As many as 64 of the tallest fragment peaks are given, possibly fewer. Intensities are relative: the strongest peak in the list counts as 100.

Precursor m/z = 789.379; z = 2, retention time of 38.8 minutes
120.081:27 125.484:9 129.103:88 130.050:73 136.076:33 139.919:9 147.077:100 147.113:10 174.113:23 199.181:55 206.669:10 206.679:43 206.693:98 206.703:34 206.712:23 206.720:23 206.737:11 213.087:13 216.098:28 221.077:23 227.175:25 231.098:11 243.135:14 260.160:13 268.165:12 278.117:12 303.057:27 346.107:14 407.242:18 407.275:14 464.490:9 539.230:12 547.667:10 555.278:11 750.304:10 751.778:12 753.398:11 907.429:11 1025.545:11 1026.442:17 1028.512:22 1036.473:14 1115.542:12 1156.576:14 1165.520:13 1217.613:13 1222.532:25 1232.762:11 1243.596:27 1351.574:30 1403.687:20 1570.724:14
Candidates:
1. LLEGEESRLESGMQ | firm, 99%
PTMs: none
Monoisotopic mass: 1576.7403 Da
Explained intensity: 30%
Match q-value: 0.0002
Protein: Keratin, type II cytoskeletal 8 (KRT8, P05787)
Location: 394-407
Protein's organism: Homo sapiens
Residues the ladder does not order: S7-E10, S11-G12
What each peak is:
130.050 y1-NH3
147.077 y1
199.181 a2
227.175 b2
278.117 y2
907.429 y8
1036.473 y9
1156.576 b10
1165.520 y10
1222.532 y11
1351.574 y12

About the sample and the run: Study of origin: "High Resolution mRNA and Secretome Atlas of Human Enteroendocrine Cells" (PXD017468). The specimen is from Homo sapiens. Conditions of this sample: material: organoid conditioned medium; treatment: forskolin; dose: 10 µM; time: 24 h secretion after 5 days differentiation; extract: 10 kDa filtrate, endogenous peptides. The digest was prepared with trypsin. Mass spectrometer Q Exactive HF, fragmentation HCD.